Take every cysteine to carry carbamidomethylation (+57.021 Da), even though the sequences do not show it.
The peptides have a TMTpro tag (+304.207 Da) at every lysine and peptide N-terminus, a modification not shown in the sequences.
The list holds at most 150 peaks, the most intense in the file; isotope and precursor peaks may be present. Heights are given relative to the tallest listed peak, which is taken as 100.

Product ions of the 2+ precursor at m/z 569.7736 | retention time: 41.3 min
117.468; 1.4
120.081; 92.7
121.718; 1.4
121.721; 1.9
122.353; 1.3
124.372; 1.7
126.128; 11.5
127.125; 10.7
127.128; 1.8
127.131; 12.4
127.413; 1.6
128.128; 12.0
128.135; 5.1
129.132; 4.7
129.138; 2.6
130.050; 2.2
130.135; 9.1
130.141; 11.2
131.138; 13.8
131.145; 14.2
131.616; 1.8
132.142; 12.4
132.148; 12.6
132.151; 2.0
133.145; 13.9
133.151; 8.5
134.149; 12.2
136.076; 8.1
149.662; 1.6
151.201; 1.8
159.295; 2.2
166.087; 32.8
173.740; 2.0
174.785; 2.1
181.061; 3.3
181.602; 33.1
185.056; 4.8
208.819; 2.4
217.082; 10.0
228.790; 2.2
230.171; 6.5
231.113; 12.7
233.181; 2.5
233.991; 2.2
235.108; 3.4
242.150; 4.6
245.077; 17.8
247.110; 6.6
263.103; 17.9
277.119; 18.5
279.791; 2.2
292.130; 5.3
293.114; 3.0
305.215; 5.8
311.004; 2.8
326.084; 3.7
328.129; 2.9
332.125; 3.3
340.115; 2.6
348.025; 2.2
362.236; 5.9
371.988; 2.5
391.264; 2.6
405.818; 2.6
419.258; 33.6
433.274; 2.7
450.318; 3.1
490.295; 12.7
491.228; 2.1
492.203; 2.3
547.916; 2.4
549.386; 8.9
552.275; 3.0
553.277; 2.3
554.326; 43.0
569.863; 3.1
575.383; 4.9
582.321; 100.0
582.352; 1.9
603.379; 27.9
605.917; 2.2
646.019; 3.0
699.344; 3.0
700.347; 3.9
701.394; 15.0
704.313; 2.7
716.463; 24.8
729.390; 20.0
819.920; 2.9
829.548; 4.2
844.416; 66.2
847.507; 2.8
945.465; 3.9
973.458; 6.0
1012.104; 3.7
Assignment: GGYFDEF
Assignment confidence: 95%
PTMs: only the fixed ones
Chemical formula: C48[13C]7H72N8[15N]2O16
Monoisotopic mass: 1137.5303 Da
Bonds covered: 6 of 6
Measured neutral mass: 1137.533 Da
Termini: one end was not made by the enzyme
Fragment matches: 166.087 y1, 362.236 b1, 419.258 b2, 582.321 b3, 729.390 b4, 844.416 b5, 973.458 b6, 277.119 y2-18, 391.264 a2, 554.326 a3, 701.394 a4, 945.465 a6, 217.082 int. DE-28, 235.108 int. FD-28, 245.077 int. DE, 263.103 int. FD, 120.081 Imm-F, 136.076 Imm-Y, 305.215 cleaved tag, 126.128 reporter, 127.125 reporter, 127.128 reporter, 127.131 reporter, 128.128 reporter, 128.135 reporter, 129.132 reporter, 129.138 reporter, 130.135 reporter, 130.141 reporter, 131.138 reporter, 131.145 reporter, 132.142 reporter, 132.148 reporter, 132.151 reporter, 133.145 reporter, 133.151 reporter, 134.149 reporter

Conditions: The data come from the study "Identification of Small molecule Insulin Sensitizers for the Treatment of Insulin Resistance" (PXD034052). Source species: Mus musculus. The sample: multiplex: pooled TMTpro-16plex channels of mixed experimental conditions. Digestion enzyme: trypsin. Data were collected with HCD fragmentation on Orbitrap Eclipse.